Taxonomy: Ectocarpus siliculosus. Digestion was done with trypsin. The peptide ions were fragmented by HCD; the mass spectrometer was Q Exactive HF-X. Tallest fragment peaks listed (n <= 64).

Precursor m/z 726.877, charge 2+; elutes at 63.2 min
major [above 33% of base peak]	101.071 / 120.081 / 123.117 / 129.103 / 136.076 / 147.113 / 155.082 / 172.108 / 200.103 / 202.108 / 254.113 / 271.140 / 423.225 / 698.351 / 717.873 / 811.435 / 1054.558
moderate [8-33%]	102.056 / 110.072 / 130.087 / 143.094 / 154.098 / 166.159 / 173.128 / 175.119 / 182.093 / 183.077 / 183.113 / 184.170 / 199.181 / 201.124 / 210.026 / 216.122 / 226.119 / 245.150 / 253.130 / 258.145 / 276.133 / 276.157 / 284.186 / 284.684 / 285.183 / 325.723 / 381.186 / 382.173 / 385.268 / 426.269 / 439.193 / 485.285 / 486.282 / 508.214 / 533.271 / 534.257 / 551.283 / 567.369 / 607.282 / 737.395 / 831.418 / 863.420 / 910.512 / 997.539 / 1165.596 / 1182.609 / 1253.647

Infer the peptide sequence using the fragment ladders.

The uncharged mass of the precursor at m/z 726.877 (2+) is 1451.739 Da.

The y ladder begins at 19.018 (water plus a proton) and is read from the C-terminus:
y1 147.113: +128.095 = K
y2 276.157: +129.044 = E
y3 423.225: +147.068 = F
y4 551.283: +128.058 = Q
y5 698.351: +147.068 = F
y6 811.435: +113.084 = L/I
y7 910.512: +99.077 = V
y8 997.539: +87.027 = S
y9 1054.558: +57.019 = G
y10 1182.609: +128.051 = Q
y11 1253.647: +71.038 = A
From the final y ion to the whole peptide (MH+): 199.10 = a gap, perhaps A + Q

b series, N-terminal end first, starting from the mass of a proton (1.007):
b2 200.103: +199.096 = a gap, perhaps A + Q
b3 271.140: +71.037 = A

So far the sequence reads [199.096]AQGSVLFQFEK, with masses in place of the unread parts. Leu and Ile weigh the same, so both are written L.

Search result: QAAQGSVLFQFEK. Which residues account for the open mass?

199.096 = QA (calculated 199.096)
The whole peptide comes to 1451.741 Da, against 1451.739 measured.

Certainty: 99%
Marked peaks:
- 147.113: y1
- 276.157: y2
- 423.225: y3
- 551.283: y4
- 698.351: y5
- 811.435: y6
- 910.512: y7
- 997.539: y8
- 1054.558: y9
- 1182.609: y10
- 1253.647: y11
- 200.103: b2
- 271.140: b3
- 129.103: y1-H2O
- 130.087: y1-NH3
- 258.145: y2-H2O
- 533.271: y4-H2O
- 534.257: y4-NH3
- 1165.596: y10-NH3
- 182.093: b2-H2O
- 183.077: b2-NH3
- 253.130: b3-H2O
- 254.113: b3-NH3
- 381.186: b4-H2O
- 382.173: b4-NH3
- 439.193: b5-NH3
- 737.395: b8-H2O
- 101.071: a1
- 172.108: a2
- 717.873: p-H2O++
- 276.133: int. FQ
- 102.056: immonium E
- 120.081: immonium F